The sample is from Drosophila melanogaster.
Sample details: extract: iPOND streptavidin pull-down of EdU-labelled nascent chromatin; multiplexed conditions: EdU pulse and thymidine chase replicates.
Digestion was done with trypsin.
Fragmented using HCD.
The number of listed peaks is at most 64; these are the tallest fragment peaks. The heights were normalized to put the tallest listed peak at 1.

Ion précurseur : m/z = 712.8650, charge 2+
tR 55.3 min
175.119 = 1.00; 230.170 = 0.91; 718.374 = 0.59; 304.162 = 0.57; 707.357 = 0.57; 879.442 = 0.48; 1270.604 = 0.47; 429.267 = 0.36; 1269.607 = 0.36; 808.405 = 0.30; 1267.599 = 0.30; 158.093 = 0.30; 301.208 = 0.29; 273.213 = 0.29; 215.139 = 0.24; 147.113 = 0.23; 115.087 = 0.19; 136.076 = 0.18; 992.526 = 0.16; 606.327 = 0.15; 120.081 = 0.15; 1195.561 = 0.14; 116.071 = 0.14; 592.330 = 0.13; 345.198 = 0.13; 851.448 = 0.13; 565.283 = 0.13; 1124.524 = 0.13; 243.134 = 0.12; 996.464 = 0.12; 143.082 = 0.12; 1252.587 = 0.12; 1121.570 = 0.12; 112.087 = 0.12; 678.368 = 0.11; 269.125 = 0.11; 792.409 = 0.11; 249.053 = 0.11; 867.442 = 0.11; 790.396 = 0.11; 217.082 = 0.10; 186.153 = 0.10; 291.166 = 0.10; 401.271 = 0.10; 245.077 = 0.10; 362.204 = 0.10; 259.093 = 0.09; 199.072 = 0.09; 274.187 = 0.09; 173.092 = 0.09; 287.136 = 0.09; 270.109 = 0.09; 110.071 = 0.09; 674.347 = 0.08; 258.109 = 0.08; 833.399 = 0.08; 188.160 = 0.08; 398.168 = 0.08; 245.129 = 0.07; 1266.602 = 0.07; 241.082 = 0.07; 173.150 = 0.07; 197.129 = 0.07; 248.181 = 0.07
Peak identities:
R-NH3 immonium	112.087
Y immonium	136.076
y1-NH3	158.093
internal TA	173.092
y1	175.119
internal DT-H2O	199.072
internal LE-CO	215.139
internal DT	217.082
tag ion	230.170
internal EE-H2O	241.082
internal LE	243.134
internal EE	259.093
a1	273.213
y2-NH3	287.136
b1	301.208
y2	304.162
a2	401.271
b2	429.267
b3	592.330
b4	707.357
y6	718.374
b5-H2O	790.396
b5	808.405
y7	833.399
a6	851.448
b6	879.442
b7	992.526
y8	996.464
b8	1121.570
y9	1124.524
Call: (tmt)-AQYDTALEER
Match confidence: 99%
Competing matches: n/a
Modified residues: a TMT 6/10/11-plex tag on the N-terminus; Formula: C58[13C]4H98N15[15N]O22; Calculated mass: 1423.7146 Da; Bonds covered: 9 of 9; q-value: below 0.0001; Neutral mass: 1423.715 Da; Order not fixed by the main ion series: none